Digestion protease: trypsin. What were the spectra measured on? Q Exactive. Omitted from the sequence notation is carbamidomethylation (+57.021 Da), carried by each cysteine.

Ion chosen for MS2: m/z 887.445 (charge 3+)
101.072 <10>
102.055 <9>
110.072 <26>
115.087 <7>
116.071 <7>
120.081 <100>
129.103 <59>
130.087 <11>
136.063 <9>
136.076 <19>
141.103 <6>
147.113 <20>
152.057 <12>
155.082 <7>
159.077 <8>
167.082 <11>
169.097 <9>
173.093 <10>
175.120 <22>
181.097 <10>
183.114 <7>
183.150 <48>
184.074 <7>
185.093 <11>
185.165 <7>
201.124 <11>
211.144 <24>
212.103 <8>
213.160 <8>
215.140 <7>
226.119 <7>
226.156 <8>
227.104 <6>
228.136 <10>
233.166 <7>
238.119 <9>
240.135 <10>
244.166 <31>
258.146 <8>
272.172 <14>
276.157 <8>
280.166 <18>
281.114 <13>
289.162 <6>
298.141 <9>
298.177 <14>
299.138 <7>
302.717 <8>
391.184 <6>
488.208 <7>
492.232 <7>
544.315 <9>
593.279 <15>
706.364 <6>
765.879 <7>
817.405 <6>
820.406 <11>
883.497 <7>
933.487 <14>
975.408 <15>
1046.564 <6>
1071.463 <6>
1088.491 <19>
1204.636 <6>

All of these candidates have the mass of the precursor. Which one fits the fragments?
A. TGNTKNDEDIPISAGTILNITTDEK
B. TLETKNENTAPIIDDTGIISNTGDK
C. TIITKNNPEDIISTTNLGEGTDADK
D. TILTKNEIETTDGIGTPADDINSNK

A (TGNTKNDEDIPISAGTILNITTDEK). The counts of b and y ions that match are 14 for A, 2 for B, 2 for C and 2 for D.

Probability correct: 0.99
Annotated peaks: y1 (147.113) | y2 (276.157) | y3 (391.184) | y4 (492.232) | y5 (593.279) | y6 (706.364) | y7 (820.406) | y8 (933.487) | y9 (1046.564) | y11 (1204.636) | b2 (159.077) | b9 (975.408) | b9 2+ (488.208) | b10 (1088.491) | y1-H2O (129.103) | y1-NH3 (130.087) | y2-H2O (258.146) | b10-NH3 (1071.463) | int PIS-H2O (280.166) | int PIS (298.177) | imm(E) (102.055)